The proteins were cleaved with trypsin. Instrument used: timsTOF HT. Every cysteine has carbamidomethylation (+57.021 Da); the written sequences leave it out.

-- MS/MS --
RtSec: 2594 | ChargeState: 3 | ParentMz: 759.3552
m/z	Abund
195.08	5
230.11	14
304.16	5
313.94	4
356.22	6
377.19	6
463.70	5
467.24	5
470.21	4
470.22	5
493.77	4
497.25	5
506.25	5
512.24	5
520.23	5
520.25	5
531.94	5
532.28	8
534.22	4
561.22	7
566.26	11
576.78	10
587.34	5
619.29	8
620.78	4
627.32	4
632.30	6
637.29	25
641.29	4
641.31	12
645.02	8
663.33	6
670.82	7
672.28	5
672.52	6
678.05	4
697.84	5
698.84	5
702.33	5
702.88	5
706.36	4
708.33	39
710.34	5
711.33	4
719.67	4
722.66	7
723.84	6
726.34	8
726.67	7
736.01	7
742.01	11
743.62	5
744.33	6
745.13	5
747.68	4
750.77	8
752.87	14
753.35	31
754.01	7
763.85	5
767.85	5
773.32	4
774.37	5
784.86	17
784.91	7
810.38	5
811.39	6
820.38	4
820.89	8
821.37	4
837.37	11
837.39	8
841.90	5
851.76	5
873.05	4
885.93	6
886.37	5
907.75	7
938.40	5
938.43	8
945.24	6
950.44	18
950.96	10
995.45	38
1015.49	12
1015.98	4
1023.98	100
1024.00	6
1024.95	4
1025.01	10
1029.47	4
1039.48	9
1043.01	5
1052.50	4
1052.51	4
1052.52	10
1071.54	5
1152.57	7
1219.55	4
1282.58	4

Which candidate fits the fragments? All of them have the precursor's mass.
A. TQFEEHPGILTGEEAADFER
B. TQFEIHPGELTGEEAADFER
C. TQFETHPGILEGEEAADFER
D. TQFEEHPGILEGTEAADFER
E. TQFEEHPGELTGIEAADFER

Option D: TQFEEHPGILEGTEAADFER. Number of matched b and y ions: 20 for A, 18 for B, 15 for C, 22 for D and 14 for E.

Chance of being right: 99%
Ion assignments: [(304.16, "y2 +ER"), (566.26, "y4 +DF"), (637.29, "y5 +A"), (708.33, "y6 +A"), (837.37, "y7 +E"), (938.43, "y8 +T"), (995.45, "y9 +G"), (619.29, "y11²⁺ +LE"), (752.87, "y14²⁺ +PGI"), (885.93, "y16²⁺ +EH"), (950.44, "y17²⁺ +E"), (1023.98, "y18²⁺ +F"), (230.11, "b2 +TQ"), (377.19, "b3 +F"), (463.70, "b8²⁺"), (1039.48, "b9 +I"), (520.25, "b9²⁺"), (1152.57, "b10 +L"), (576.78, "b10²⁺"), (641.31, "b11²⁺ +E"), (784.86, "b14²⁺ +GTE"), (820.38, "b15²⁺ +A"), (1219.55, "y11-H2O"), (632.30, "b11-H2O²⁺"), (711.33, "b13-H2O²⁺"), (811.39, "b15-H2O²⁺"), (753.35, "parent-H2O³⁺"), (356.22, "int. ILE"), (820.89, "b15²⁺ M+1")]